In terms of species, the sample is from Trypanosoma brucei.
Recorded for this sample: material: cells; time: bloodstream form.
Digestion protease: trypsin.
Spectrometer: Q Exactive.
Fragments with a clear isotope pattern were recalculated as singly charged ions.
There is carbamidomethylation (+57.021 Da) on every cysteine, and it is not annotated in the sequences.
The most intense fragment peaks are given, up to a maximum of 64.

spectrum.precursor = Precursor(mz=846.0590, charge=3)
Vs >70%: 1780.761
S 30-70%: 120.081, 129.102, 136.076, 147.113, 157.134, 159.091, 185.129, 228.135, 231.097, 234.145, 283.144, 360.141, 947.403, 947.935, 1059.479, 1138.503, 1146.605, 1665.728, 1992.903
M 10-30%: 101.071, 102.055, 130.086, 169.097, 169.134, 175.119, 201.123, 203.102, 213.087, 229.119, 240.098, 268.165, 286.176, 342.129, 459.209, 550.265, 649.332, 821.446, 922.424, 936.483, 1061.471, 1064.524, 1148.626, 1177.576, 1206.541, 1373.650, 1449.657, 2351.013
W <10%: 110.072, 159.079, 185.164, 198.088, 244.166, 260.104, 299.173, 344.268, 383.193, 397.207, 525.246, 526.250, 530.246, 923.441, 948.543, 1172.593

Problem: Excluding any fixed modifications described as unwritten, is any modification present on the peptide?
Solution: No, nothing to report.

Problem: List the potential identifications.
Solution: ALTEEVIDSEGWFHTGDVGCVSK
Probability: 0.99

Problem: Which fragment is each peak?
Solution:
mz,ion
102.055,imm. E
110.072,imm. H
120.081,imm. F
129.102,y(1)-H2O
130.086,y(1)-NH3
147.113,y(1)
157.134,a(2)
159.091,imm. W
185.129,b(2)
201.123,internal-EV-CO
203.102,internal-TE-CO
213.087,internal-TE-H2O
229.119,internal-EV
231.097,internal-TE
234.145,y(2)
260.104,internal-CV
268.165,b(3)-H2O
286.176,b(3)
342.129,internal-TEE-H2O
360.141,internal-TEE
397.207,b(4)-H2O
459.209,internal-TEEV
526.250,b(5)-H2O
530.246,y(10)++
550.265,y(5)
649.332,y(6)
922.424,y(9)
1059.479,y(10)
1061.471,y(19)++
1206.541,y(11)
1449.657,y(13)
1665.728,y(15)
1780.761,y(16)
1992.903,y(18)

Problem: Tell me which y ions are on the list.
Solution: y1, y2, y5, y6, y9, y10, y11, y13, y15, y16, y18 and y19.